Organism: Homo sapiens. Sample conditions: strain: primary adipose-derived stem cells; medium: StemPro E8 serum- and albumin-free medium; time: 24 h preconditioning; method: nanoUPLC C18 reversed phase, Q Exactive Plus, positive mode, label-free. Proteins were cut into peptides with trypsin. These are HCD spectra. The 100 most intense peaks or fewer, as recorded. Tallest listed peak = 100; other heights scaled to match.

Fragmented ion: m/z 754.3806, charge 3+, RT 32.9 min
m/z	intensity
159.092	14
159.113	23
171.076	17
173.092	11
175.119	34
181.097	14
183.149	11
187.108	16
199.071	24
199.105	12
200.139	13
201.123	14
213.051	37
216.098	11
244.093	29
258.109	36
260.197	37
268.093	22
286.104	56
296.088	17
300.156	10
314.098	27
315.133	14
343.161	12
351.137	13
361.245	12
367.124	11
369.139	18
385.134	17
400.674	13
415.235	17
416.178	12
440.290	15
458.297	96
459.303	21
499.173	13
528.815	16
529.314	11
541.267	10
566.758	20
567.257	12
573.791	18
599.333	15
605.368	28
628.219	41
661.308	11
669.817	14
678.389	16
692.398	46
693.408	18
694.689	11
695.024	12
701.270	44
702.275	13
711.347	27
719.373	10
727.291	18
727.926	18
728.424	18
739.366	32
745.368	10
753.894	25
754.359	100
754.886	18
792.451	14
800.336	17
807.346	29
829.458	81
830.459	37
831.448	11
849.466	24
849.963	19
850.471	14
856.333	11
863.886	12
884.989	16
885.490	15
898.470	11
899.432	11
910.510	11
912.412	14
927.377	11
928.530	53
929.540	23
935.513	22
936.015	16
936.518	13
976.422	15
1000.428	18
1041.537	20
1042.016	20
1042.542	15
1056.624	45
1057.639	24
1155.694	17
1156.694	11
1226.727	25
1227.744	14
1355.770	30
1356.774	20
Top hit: (ac)-M(ox)DSTANEVEAVKVHSFPTLK
Estimated confidence: probable
PTMs: acetylation on the N-terminus and oxidation on M1 | Molecular formula: C98H157N25O34S | Calculated mass: 2260.1045 Da | Error: +6.8 ppm | Matched intensity: 42% | Backbone bonds with an ion: 16 of 19 | Protein: Protein disulfide-isomerase (P4HB, P07237) | Residues: 425-444 | Protein's organism: Homo sapiens
Ions assigned:
mz,ion
260.197,y(2) +LK
361.245,y(3) +T
458.297,y(4) +P
605.368,y(5) +F
692.398,y(6) +S
829.458,y(7) +H
415.235,y(7)++
928.530,y(8) +V
1056.624,y(9) +K
528.815,y(9)++
1155.694,y(10) +V
1226.727,y(11) +A
1355.770,y(12) +E
678.389,y(12)++
727.926,y(13)++ +V
792.451,y(14)++ +E
849.466,y(15)++ +N
884.989,y(16)++ +A
935.513,y(17)++ +T
440.290,y(4)-H2O
910.510,y(8)-H2O
300.156,VEA internal
315.133,ANE internal
343.161,NEV internal
416.178,TANE internal
459.303,y(4) 13C
529.314,y(9)++ 13C
728.424,y(13)++ 13C
830.459,y(7) 13C
849.963,y(15)++ 13C
850.471,y(15)++ 13C2
885.490,y(16)++ 13C
929.540,y(8) 13C
936.015,y(17)++ 13C
936.518,y(17)++ 13C2
1156.694,y(10) 13C
1356.774,y(12) 13C